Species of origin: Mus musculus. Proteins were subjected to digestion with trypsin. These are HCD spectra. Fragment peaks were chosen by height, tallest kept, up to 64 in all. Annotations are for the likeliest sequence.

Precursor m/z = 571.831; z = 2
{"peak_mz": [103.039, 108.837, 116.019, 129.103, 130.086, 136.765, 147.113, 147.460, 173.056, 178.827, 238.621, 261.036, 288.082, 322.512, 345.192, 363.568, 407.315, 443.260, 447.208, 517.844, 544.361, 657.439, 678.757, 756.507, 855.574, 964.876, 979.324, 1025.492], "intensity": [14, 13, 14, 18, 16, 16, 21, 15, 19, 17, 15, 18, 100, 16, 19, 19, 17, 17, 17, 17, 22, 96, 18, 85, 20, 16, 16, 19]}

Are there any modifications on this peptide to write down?
No, none to report.

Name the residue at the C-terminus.
Residue: lysine (K).

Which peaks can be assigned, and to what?
- y1 +K, 147.113
- y4 +LRQ, 544.361
- y5 +I, 657.439
- y6 +V, 756.507
- y7 +V, 855.574
- b2 +DG, 173.056
- b3 +D, 288.082
- y1-H2O, 129.103
- y1-NH3, 130.086

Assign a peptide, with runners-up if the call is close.
DGDVVILRQK, almost certain